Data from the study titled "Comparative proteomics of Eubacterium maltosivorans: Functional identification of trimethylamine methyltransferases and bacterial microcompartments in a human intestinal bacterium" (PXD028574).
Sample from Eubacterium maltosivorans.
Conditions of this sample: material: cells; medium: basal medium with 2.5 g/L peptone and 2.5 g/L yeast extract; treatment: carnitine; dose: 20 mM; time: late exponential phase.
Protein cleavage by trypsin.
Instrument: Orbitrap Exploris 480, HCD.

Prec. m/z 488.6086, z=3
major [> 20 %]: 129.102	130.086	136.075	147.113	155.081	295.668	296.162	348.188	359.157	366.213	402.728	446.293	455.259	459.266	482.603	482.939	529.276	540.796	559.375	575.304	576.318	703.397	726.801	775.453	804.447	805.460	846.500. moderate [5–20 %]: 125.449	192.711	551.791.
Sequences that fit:
1. QALAYITKDDVVK [99%]
Modifications: none
Chemical formula: C66H110N16O21
Mass error: +0.6 ppm
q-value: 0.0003
Protein: Large ribosomal subunit protein bL17 (rplQ, A0A4P9C891)
Location: 62-74
Taxon: Eubacterium maltosivorans
Observed mass: 1462.804 Da
Order taken from the database: Q1-L3, D9-V12
Peak labels:
ion	m/z
y1-H2O	129.10
y1-NH3	130.09
immonium Y	136.08
y1	147.11
b3-NH3	296.16
int. KDD	359.16
b4-H2O	366.21
y7++	402.73
y8++	459.27
precursor-H2O+++	482.60
precursor-NH3+++	482.94
b5-H2O	529.28
y9++	540.80
y5	575.30
y10++	576.32
y6	703.40
y7	804.45